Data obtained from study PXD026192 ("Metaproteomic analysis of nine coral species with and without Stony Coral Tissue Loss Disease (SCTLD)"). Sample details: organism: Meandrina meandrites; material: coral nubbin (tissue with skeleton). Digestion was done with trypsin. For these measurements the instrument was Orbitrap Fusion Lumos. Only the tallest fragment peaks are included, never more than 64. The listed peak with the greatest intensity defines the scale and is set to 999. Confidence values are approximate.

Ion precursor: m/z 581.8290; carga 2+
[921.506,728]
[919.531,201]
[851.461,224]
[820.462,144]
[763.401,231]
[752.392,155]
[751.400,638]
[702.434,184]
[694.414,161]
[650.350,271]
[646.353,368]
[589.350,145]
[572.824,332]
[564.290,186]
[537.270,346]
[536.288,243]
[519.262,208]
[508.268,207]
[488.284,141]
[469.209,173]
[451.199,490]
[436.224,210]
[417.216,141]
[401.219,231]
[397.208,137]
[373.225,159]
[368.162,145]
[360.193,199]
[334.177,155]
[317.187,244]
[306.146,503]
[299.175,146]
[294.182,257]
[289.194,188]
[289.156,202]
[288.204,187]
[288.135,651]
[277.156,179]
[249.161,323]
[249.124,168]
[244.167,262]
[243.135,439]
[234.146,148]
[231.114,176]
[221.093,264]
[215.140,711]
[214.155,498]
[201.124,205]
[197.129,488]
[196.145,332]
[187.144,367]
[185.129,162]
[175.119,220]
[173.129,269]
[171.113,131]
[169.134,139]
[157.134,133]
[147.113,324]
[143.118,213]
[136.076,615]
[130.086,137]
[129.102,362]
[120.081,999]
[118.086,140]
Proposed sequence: QIGLTLNEFK
Est. probability: 99%
Modifications: none
Chemical formula: C53H87N13O16
Monoisotopic mass: 1161.6394 Da
Precursor error: +3.5 ppm
Share of listed intensity explained: 31%
Backbone bonds with an ion: 7 of 9
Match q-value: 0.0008
Observed mass: 1161.643 Da
Order not shown by the fragments: Q1-I2, N7-E8
Ion assignments: 120.081 -> immonium F, 129.102 -> y1-H2O+, 130.086 -> y1-NH3+, 147.113 -> y1+, 214.155 -> a2+, 277.156 -> y2-NH3+, 294.182 -> y2+, 299.175 -> b3+, 519.262 -> y4-H2O+, 537.270 -> y4+, 572.824 -> precursor-H2O++, 650.350 -> y5+, 751.400 -> y6+, 851.461 -> b8-H2O+, 921.506 -> y8+